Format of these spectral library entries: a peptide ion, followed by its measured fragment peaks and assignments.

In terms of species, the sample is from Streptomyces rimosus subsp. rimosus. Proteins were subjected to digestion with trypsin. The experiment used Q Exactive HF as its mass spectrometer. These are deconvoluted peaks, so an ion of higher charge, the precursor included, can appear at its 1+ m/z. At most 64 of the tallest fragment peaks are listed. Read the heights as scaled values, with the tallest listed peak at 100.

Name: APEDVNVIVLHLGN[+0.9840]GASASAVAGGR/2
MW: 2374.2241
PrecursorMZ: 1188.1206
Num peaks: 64
175.119 10 y1
191.087 5
227.102 4 internal PE
289.164 4 y3
342.130 10 internal PED
360.199 8 y4
393.189 15
413.162 8 b4
441.199 9 internal PEDV
464.226 4
484.242 7 a5
512.237 11 b5
555.239 9 internal PEDVN
572.323 8
590.331 33
603.348 4
626.277 14 b6
654.312 15 internal PEDVNV
697.355 11 a7
708.323 12 b7-NH3
725.347 28 b7
767.395 5
775.403 6 y9
810.422 4
821.406 8 b8-NH3
838.433 17 b8
862.467 4
894.463 5
903.465 88 y11
920.470 5 b9-NH3
937.498 17 b9
965.493 5
982.039 5 y21 2+
1000.484 5 y12-H2O
1018.493 16 y12
1050.592 6 b10
1051.581 4
1075.514 69 y13
1121.587 4
1123.572 4
1152.599 4 y24 2+
1170.596 8
1175.595 4
1274.666 8
1300.732 21 b12
1308.634 4 y15-NH3
1325.658 100 y15
1357.760 5 b13
1438.741 66 y16
1447.754 5
1472.778 18 b14
1474.770 4
1537.812 62 y17
1650.891 45 y18
1652.883 6
1701.874 9
1749.940 6
1785.912 7
1785.930 5
1788.827 5
1863.997 15 y20
2271.119 6
2286.188 8 y24-H2O
2357.220 32
Chance of being right: 0.99

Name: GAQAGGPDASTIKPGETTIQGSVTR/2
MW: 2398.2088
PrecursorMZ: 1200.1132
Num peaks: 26
175.118 1 y1
257.124 2 b3
398.168 1
742.864 1
892.425 2
962.533 1 y9
1008.034 2 y20 2+
1008.521 2
1026.491 3 b12
1072.063 2 y22 2+
1072.549 1
1160.561 2
1182.592 2
1192.092 2
1245.644 26 y12
1373.741 7 y13
1428.765 2
1482.728 2
1486.822 2 y14
1587.885 1 y15
1674.908 2 y16
1745.940 4 y17
1958.027 2 y19
2072.066 2 y21
2381.216 3
2399.201 100
Chance of being right: 0.99

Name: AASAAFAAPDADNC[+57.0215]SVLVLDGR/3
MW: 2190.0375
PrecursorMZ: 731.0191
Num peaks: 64
159.091 19
169.134 14
175.120 33 y1
185.165 10 internal VL-CO
197.128 9
201.124 13 internal LD-CO
209.104 15
212.103 18 b3-H2O
213.087 13 internal PD
213.160 10 internal VL
215.139 10
219.113 13 internal AF
221.129 9
229.118 11 internal LD
230.114 19 b3
232.141 69 y2
233.131 23
283.141 18 b4-H2O
284.123 13 internal APD
290.150 14 internal AAF
301.152 14 b4
345.218 11
347.169 24 y3
354.177 11 b5-H2O
372.189 21 b5
399.152 17 internal PDAD
430.208 17
443.225 10 y4-NH3
460.253 50 y4
482.265 11
501.247 22 b6-H2O
513.192 12 internal PDADN
519.268 11
559.322 57 y5
572.286 16 b7-H2O
590.291 51 b7
643.323 12 b8-H2O
658.339 10
661.331 12 b8
672.406 100 y6
692.375 10
708.404 10
763.410 17
771.474 35 y7
831.451 14
858.507 54 y8
862.480 25
872.457 36
949.511 9
986.489 14
1018.542 24 y9
1062.596 20
1073.577 10
1086.536 9
1113.581 10
1132.585 22 y10
1173.564 32
1202.620 17
1247.610 12 y11
1274.610 12
1318.655 9 y12
1443.726 18
1462.746 79
1530.727 32 y14
Chance of being right: 0.99